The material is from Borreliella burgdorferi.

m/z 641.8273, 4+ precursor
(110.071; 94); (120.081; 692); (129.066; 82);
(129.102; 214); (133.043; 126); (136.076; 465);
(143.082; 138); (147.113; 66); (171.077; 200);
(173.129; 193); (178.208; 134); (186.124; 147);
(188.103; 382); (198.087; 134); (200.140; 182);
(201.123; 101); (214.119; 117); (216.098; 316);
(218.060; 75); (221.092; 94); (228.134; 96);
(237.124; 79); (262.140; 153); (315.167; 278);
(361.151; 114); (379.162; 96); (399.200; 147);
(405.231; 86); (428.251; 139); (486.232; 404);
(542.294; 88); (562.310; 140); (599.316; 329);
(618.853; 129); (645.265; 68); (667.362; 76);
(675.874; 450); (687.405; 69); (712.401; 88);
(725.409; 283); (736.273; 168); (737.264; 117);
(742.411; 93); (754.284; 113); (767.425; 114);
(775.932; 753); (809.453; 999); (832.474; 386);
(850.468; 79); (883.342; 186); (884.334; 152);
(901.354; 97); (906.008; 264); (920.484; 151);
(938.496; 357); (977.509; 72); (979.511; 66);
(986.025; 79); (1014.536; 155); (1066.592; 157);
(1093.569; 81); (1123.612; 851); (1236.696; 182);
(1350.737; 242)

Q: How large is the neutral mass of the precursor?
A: From (m/z − 1.00728) × 4 we get 2563.280 Da.

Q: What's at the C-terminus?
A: Lysine (K).

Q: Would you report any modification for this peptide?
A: Yes. To report: carbamidomethylation on C7.

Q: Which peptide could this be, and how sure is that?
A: NTYGTGC[Carbamidomethyl]FLTVNIGKEPIISHDK
Confidence: confident, 99%
Alternative assignments: none in contention

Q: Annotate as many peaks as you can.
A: imm(H) 110.07, imm(F) 120.08, y1-H2O 129.10, imm(C(cam)) 133.04, imm(Y) 136.08, y1 147.11, int. TV-CO 173.13, int. GK 186.12, a2 188.10, b2-H2O 198.09, int. NI-CO 200.14, int. TV 201.12, int. VN 214.12, b2 216.10, int. GC[Carbamidomethyl] 218.06, int. YG 221.09, int. NI 228.13, y2 262.14, int. TVN 315.17, b3-H2O 361.15, b3 379.16, y3 399.20, y7 2+ 405.23, int. LTVN 428.25, y4 486.23, y10 2+ 562.31, y5 599.32, y11 2+ 618.85, y12-NH3 2+ 667.36, y12 2+ 675.87, y6 712.40, y13 2+ 725.41, b7-H2O 736.27, b7-NH3 737.26, b7 754.28, y14-NH3 2+ 767.43, y14 2+ 775.93, y7 809.45, y15 2+ 832.47, b8-H2O 883.34, b8-NH3 884.33, b8 901.35, y16 2+ 906.01, y8-H2O 920.48, y8 938.50, y17-NH3 2+ 977.51, y17 2+ 986.03, y18 2+ 1014.54, y9 1066.59, y20 2+ 1093.57, y10 1123.61, y11 1236.70, y12 1350.74

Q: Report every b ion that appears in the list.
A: b2, b3, b7 and b8.

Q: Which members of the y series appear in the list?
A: y1, y2, y3, y4, y5, y6, y7, y8, y9, y10, y11, y12, y13, y14, y15, y16, y17, y18 and y20.

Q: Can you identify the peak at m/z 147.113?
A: m/z 147.113, ion y1, the last residue (K), charge 1+.

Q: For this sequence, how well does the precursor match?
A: Computed m/z 641.8258, giving +2.3 ppm error.